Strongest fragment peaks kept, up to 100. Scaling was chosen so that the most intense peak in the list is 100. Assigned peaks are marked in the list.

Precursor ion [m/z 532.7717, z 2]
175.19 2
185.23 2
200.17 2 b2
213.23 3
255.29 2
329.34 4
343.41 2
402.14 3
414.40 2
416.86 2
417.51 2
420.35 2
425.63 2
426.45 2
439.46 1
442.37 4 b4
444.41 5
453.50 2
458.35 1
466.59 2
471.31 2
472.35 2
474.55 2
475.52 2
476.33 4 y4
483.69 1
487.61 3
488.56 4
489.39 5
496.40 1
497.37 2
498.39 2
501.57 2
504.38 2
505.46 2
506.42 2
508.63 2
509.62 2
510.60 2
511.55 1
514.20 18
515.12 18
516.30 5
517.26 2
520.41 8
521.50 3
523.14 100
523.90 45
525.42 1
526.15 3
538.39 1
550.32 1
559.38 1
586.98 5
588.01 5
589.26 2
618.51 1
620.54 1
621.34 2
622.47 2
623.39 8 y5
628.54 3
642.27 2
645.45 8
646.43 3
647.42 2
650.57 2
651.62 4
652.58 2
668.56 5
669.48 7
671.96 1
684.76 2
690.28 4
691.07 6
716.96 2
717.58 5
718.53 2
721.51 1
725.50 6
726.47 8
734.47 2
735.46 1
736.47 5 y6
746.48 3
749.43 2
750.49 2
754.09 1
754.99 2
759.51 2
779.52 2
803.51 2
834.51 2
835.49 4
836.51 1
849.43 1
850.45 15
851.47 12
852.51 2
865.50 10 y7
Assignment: AQEIFEATR
Confidence: toss-up, 50%
Also possible: AQELFEATR (toss-up, 50%)
The sequence fits with Ile and with Leu.

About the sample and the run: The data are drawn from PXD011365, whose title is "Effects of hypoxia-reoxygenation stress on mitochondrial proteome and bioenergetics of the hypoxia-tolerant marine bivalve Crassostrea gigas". Source organism: Magallana gigas. Experimental condition: material: gill mitochondria; extract: phosphoprotein-enriched mitochondrial proteins. The digest was prepared with trypsin. Low-resolution MS/MS; allow 0.5 m/z on fragment masses.